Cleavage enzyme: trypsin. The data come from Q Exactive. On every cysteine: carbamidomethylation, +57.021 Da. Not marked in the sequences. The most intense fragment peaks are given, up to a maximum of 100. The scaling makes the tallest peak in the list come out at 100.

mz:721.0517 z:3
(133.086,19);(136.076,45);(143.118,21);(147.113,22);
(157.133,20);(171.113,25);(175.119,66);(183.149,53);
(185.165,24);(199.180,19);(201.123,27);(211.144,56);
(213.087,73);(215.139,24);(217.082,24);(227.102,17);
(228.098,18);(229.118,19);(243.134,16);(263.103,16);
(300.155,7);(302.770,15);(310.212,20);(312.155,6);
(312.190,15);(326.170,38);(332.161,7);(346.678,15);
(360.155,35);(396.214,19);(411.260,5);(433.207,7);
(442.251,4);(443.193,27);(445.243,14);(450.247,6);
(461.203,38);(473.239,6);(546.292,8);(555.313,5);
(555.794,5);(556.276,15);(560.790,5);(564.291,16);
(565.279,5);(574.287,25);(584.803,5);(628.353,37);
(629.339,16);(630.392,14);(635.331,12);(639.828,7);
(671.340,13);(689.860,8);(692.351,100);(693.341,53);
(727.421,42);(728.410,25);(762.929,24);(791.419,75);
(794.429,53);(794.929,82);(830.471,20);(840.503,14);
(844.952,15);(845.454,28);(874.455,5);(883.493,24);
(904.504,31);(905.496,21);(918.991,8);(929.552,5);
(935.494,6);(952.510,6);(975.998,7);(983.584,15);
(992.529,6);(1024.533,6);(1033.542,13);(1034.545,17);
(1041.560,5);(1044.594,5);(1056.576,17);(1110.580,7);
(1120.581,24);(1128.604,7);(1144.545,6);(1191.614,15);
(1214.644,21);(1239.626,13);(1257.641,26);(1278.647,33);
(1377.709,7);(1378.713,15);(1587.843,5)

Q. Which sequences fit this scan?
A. LPDFTPLVSASEIVGANM[Oxidation]KR (confidence 99%)

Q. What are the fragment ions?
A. y6 = 692.35 | y15++ M+1 = 794.93 | y7 = 791.42 | internal PD = 213.09 | y1 = 175.12 | b2 = 211.14 | y15++ = 794.43 | a2 = 183.15 | y7-CH4SO = 727.42 | b3 = 326.17 | internal PDFT = 461.20 | y6-CH4SO = 628.35 | internal PDF = 360.16 | y12 = 1278.65 | y8 = 904.50 | y16++ M+1 = 845.45 | b12 = 1257.64 | b5 = 574.29 | b8 = 883.49 | internal SE = 217.08 | internal EI-CO = 215.14 | y10 = 1120.58 | y12-CH4SO = 1214.64 | internal PLV = 310.21 | y7++ = 396.21 | y9 M+1 = 1034.55 | y10-CH4SO = 1056.58 | internal EI = 243.13 | y4 = 564.29 | internal DF = 263.10 | b5-H2O = 556.28 | internal TPL = 312.19 | y11 = 1191.61 | y6++ = 346.68 | y16++ = 844.95 | y8-CH4SO = 840.50 | a4 = 445.24 | b6 = 671.34 | y9 = 1033.54 | b12-H2O = 1239.63 | y5 = 635.33 | a5 = 546.29 | y12++ = 639.83 | y13 = 1377.71 | b11-H2O = 1110.58 | y18++ = 976.00 | b11 = 1128.60 | y19++ = 1024.53 | b4 = 473.24 | y3 = 450.25 | y19-CH4SO++ = 992.53 | b9-H2O = 952.51 | y10++ = 560.79 | b10 = 1041.56 | internal PLVSAS = 555.31 | internal TPLV = 411.26 | y15 = 1587.84

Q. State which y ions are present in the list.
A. y1, y3, y4, y5, y6, y7, y8, y9, y10, y11, y12, y13, y15, y16, y18 and y19.

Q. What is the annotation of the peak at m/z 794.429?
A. Assignment for m/z 794.429: y15++, i.e. the last 15 residues (PLVSASEIVGANMKR), charge 2+.

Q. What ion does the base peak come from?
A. At m/z 692.351 the ion is y6, which denotes the last 6 residues (GANMKR), charge 1+.